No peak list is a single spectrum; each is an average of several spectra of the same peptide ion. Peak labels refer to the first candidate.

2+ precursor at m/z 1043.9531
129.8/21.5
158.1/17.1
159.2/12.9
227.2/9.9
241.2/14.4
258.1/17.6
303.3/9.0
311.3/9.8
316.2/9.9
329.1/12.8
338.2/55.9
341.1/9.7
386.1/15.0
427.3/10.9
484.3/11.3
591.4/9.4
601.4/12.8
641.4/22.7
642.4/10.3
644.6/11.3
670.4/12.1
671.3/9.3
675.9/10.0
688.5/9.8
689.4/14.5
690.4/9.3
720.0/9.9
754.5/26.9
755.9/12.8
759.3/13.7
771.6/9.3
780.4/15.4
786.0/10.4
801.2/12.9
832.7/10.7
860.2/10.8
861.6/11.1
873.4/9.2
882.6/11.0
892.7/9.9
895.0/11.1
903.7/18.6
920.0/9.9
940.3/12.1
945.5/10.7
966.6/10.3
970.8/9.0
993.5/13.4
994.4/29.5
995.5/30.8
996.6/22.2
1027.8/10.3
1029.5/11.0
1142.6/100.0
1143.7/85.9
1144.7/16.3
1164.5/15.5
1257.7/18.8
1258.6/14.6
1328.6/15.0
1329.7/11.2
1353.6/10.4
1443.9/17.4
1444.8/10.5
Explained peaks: 158.1 = y1-NH3+, 258.1 = b2+, 311.3 = b3-H2O+, 329.1 = b3+, 338.2 = y2+, 386.1 = b4+, 641.4 = y5+, 642.4 = y5+ M+1, 644.6 = b6+, 754.5 = y6+, 759.3 = b7+, 882.6 = y7+, 945.5 = b9+, 1142.6 = y9+, 1143.7 = y9+ M+1, 1257.7 = y10+, 1258.6 = y10+ M+1, 1328.6 = y11+, 1329.7 = y11+ M+1, 1443.9 = y12+, 1444.8 = y12+ M+1
Likeliest peptide: WAAGEEDADPYQITSDYR, probability 0.99
Elemental formula: C91H127N23O34
Share of listed intensity explained: 48%

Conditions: Sample: Zea mays. The fragmentation method was HCD. The fragment scans are low resolution (about ±0.5 m/z).